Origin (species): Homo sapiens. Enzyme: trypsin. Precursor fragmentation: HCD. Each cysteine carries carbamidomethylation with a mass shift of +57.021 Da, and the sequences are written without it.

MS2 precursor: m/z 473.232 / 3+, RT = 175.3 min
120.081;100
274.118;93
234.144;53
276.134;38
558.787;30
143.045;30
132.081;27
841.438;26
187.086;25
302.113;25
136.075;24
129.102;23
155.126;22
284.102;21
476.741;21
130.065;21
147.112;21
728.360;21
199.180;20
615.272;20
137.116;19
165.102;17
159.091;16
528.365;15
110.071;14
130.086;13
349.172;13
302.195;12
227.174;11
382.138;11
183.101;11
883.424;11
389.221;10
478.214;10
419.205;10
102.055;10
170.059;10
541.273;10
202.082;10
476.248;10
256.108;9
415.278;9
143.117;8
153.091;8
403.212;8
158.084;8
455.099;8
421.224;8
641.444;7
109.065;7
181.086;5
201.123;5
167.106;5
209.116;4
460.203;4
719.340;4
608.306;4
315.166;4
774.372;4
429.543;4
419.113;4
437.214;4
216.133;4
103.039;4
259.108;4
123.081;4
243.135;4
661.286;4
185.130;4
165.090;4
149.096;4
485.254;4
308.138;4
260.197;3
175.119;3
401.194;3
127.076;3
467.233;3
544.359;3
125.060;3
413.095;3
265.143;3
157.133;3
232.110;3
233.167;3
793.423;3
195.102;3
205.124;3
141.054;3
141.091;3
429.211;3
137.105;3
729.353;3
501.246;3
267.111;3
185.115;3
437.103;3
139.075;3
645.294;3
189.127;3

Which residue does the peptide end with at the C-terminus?
Lysine (K).

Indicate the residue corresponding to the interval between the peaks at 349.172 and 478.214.
The observed gap, 129.042, agrees with the residue mass of glutamate (E), 129.043.

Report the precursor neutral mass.
Multiplying (m/z − 1.00728) by 3 gives a neutral mass of 1416.674 Da.

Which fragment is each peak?
147.112 y1 +K; 234.144 y2 +S; 349.172 y3 +N[Deamidated]; 478.214 y4 +E; 615.272 y5 +H; 308.138 y5++; 728.360 y6 +L; 841.438 y7 +L; 421.224 y7++; 485.254 y8++ +Q; 558.787 y9++ +F; 302.113 b2 +DW; 129.102 y1-H2O; 130.086 y1-NH3; 216.133 y2-H2O; 460.203 y4-H2O; 476.248 y8-H2O++; 476.741 y8-NH3++; 284.102 b2-H2O; 274.118 a2; 199.180 int LL-CO; 227.174 int LL; 276.134 int FQ; 382.138 int HEN[Deamidated]; 389.221 int FQL; 102.055 immonium E; 110.071 immonium H; 120.081 immonium F; 159.091 immonium W

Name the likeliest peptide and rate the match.
DWFQLLHEN[Deamidated]SK
Certainty: very high